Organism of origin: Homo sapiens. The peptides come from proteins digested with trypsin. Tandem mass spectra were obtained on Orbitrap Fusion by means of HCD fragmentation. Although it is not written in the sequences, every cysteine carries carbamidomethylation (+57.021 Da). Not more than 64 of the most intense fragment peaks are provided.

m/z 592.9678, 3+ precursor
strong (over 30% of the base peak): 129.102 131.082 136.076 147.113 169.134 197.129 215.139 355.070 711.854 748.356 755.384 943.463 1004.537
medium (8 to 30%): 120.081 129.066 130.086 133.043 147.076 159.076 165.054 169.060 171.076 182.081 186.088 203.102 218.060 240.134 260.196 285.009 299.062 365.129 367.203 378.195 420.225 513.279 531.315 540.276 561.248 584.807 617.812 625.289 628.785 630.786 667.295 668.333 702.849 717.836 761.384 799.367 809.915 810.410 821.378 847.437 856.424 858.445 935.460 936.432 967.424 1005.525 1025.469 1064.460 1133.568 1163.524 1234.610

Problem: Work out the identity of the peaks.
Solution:
* 147.113 = y1 +K
* 260.196 = y2 +I
* 531.315 = y5 +GDV
* 1004.537 = y9
* 1133.568 = y10 +E
* 1234.610 = y11 +T
* 617.812 = y11^2
* 668.333 = y12^2 +T
* 711.854 = y13^2 +S
* 761.384 = y14^2 +V
* 809.915 = y15^2 +P
* 540.276 = y15^3
* 159.076 = b2 +SA
* 129.102 = y1-18
* 130.086 = y1-17
* 702.849 = y13-18^2
* 131.082 = a2
* 810.410 = y15^2 isotope

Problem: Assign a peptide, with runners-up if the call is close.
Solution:
1) SAPVSTTETEDKGDVIK: near certain